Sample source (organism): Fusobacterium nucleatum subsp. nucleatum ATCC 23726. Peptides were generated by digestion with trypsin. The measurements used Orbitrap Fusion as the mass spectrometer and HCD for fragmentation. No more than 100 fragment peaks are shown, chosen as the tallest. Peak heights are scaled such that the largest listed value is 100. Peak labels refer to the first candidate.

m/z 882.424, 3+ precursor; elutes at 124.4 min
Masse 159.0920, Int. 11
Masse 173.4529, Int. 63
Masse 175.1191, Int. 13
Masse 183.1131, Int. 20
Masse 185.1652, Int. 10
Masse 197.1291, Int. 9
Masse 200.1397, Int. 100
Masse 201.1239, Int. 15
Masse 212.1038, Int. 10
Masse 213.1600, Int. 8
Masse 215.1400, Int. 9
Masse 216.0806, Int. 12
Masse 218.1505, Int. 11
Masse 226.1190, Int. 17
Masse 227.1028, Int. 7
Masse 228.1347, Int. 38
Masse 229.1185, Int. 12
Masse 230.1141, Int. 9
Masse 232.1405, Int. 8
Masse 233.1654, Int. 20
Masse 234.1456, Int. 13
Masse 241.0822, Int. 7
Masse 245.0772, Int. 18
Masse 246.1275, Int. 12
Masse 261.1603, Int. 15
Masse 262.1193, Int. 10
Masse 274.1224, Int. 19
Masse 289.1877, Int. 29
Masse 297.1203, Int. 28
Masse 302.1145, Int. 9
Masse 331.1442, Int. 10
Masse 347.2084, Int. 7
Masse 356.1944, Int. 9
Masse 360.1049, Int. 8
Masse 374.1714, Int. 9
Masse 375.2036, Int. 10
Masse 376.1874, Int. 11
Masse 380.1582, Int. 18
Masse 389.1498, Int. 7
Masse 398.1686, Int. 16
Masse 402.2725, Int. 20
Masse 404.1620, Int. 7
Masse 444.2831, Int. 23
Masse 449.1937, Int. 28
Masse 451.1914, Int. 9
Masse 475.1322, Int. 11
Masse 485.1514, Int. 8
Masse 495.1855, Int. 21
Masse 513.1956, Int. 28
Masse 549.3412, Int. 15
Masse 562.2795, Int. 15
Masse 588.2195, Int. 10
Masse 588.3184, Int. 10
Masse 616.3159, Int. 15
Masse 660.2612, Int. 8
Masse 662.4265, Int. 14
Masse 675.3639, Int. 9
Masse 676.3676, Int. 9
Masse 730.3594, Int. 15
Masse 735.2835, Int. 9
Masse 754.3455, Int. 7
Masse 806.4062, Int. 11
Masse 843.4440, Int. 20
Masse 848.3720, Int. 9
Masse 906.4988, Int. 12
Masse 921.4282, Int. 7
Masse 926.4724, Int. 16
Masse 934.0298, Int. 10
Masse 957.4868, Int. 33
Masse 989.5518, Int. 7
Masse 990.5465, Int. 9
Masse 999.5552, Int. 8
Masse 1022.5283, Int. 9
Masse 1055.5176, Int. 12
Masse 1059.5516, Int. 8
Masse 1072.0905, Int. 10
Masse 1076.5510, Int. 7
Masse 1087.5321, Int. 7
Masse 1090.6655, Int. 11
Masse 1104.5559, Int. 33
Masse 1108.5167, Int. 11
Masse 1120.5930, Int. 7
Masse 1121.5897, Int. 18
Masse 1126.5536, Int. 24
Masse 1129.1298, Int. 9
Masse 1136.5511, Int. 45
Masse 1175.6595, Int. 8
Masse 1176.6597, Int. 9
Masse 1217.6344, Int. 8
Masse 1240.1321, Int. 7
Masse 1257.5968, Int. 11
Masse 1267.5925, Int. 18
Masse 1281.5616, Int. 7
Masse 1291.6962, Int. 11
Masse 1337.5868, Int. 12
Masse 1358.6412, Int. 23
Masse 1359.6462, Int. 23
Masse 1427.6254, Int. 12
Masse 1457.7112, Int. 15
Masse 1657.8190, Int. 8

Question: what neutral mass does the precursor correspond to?
Neutral mass = 3 × (m/z − 1.00728) = 2644.250 Da.

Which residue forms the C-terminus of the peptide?
Lysine, symbol K.

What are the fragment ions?
- 218.1505: y2
- 289.1877: y3
- 402.2725: y4
- 549.3412: y5
- 662.4265: y6
- 404.1620: b3
- 616.3159: b5
- 730.3594: b6
- 843.4440: b7
- 957.4868: b9
- 1104.5559: b10
- 1217.6344: b11
- 200.1397: y2-18
- 201.1239: y2-17
- 226.1190: b2-18
- 227.1028: b2-17
- 1087.5321: b10-17
- 754.3455: b13-17(2+)
- 588.3184: a5
- 228.1347: IGG internal
- 262.1193: GGF internal
- 375.2036: IGGF internal
- 376.1874: DLF internal
- 389.1498: DC(cam)L internal

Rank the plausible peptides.
1) KDC(cam)LVNIGGFLC(cam)M(ox)NDDDLFLAAK [almost certain, 99%]

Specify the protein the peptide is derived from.
Tyrosine phenol-lyase (tpl, A0A133NYD6), residues 278 to 300.

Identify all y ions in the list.
y2, y3, y4, y5 and y6.

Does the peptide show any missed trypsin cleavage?
1; cleavage was missed after K1.

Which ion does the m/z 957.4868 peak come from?
The ion b9 accounts for m/z 957.4868: the first 9 residues (KDCLVNIGG), charge 1+.